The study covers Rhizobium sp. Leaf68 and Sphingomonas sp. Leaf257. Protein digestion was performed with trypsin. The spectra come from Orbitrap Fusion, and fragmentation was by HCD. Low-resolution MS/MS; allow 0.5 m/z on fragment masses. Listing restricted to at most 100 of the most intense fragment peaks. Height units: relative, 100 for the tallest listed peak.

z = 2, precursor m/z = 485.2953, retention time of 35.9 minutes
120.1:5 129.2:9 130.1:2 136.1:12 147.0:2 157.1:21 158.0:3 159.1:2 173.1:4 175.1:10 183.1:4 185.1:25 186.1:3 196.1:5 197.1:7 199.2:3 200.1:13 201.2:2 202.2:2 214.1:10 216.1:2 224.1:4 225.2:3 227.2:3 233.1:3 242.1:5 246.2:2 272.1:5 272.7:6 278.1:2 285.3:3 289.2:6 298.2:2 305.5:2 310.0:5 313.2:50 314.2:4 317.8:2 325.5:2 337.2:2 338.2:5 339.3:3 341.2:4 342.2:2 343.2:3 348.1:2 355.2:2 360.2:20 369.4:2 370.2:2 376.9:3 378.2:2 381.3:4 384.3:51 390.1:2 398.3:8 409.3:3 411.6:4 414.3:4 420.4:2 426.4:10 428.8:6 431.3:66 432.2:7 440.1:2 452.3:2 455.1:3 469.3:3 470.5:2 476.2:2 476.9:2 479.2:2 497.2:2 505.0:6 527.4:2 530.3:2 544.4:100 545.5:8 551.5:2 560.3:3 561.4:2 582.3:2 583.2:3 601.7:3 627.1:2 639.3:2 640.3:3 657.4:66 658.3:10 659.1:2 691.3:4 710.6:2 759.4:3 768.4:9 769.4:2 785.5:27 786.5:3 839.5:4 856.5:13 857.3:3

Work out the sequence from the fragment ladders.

Charge 2+ and m/z 485.2953 put the neutral mass of the precursor at 968.576 Da.

From the C-terminus, the y series, with water plus one proton (19.018) as its origin:
y1 175.1: +156.1 = R
y2 289.2: +114.1 = N
y3 360.2: +71.0 = A
y4 431.3: +71.1 = A
y5 544.4: +113.1 = L/I
y6 657.4: +113.0 = L/I
y7 785.5: +128.1 = K/Q
y8 856.5: +71.0 = A
Subtracting the last y ion from MH+: 113.1 = L/I

b-ion series, N-terminus onward, starting at 1.007 (a proton):
b2 185.1: +184.1 = maybe A + L/I, or P + S; order not shown
b3 313.2: +128.1 = K/Q
b4 426.4: +113.2 = L/I

The peptide IAQIIAANR is the match, with a theoretical mass of 968.577 Da. The mass differences alone cannot distinguish L from I or K from Q.

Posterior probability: 99%
Explained peaks:
- y5+, 544.4
- y6+, 657.4
- y4+, 431.3
- b3+, 313.2
- y7+, 785.5
- b2+, 185.1
- y1-H2O+ or a2+, 157.1
- y3+, 360.2
- y8+, 856.5
- y1+, 175.1
- b4+, 426.4
- y6+ isotope, 658.3
- y7-NH3+, 768.4
- y5+ isotope, 545.5
- y4+ isotope, 432.2
- y2+, 289.2
- y4-NH3+, 414.3
- y8-NH3+, 839.5
- b4-NH3+, 409.3
- y7+ isotope, 786.5
- a3+, 285.3
- y8+ isotope, 857.3
- y3-NH3+, 343.2
- y7-NH3+ isotope, 769.4